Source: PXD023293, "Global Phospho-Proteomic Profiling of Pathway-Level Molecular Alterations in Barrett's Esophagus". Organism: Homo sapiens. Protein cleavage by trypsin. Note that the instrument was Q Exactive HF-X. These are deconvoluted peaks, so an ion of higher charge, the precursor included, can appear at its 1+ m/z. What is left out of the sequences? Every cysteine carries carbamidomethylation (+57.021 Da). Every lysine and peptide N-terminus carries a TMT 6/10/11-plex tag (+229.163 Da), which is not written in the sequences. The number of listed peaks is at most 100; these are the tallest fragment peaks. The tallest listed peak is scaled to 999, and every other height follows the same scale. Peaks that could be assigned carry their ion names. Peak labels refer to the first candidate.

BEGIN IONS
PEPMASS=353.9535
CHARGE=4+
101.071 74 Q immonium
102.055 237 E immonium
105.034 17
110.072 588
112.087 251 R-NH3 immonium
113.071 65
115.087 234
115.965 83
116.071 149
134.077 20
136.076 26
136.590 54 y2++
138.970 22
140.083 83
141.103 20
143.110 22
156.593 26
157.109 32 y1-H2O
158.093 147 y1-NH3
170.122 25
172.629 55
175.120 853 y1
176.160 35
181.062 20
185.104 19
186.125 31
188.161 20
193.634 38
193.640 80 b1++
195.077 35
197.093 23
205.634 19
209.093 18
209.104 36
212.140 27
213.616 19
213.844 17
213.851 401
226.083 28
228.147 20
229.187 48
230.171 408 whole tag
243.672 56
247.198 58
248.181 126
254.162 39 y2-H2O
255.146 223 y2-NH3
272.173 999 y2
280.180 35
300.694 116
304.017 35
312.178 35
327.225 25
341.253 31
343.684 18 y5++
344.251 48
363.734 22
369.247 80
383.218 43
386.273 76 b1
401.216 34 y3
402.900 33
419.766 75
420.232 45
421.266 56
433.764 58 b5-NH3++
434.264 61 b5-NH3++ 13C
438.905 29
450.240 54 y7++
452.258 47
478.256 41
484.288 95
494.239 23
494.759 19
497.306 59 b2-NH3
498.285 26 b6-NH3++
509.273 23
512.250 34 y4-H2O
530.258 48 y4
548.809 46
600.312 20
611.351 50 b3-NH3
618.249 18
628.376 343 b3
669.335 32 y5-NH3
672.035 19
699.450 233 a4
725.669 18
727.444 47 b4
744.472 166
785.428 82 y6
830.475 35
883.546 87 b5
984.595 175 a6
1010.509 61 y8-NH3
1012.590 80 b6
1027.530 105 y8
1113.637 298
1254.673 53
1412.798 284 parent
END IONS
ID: RQNVREEPR (firm)
PTMs: only the fixed ones
Intensity explained: 57%
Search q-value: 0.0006
From protein: Phospholipase D1 (PLD1, Q13393)
Location: 150-158
Organism: Homo sapiens
Observed mass: 1411.785 Da